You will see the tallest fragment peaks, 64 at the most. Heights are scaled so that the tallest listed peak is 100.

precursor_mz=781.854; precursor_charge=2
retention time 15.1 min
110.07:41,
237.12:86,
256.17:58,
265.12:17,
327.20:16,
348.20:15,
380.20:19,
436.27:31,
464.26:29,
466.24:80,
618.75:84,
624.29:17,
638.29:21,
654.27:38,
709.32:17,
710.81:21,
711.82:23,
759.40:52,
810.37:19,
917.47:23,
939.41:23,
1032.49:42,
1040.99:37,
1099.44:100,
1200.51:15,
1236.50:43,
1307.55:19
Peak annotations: 466.24: y4; 638.29: y6 +GD; 709.32: y7 +A; 810.37: y8 +T; 939.41: y9 +E; 1099.44: y10 +C[Carbamidomethyl]; 1236.50: y11 +H; 618.75: y11^2; 1307.55: y12 +A; 654.27: y12^2; 710.81: y13^2 +I; 256.17: b3 +AAI; 327.20: b4 +A; 464.26: b5 +H; 624.29: b6 +C[Carbamidomethyl]; 436.27: a5; 110.07: imm(H)
Possible sequences:
  AAIAHC[Carbamidomethyl]ETAGDFGSR, almost certain, 99%
Modified residues: carbamidomethylation on C6; Elemental formula: C64H99N21O23S; Calculated mass: 1561.6943 Da; Cleavages seen: 9 of 14; Measured neutral mass: 1561.693 Da

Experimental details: Recorded for this sample: material: biological traces on historical clothing; extract: SDS-PAGE single band, trypsin digest. The proteins had been digested by trypsin. Data were collected on Orbitrap Astral.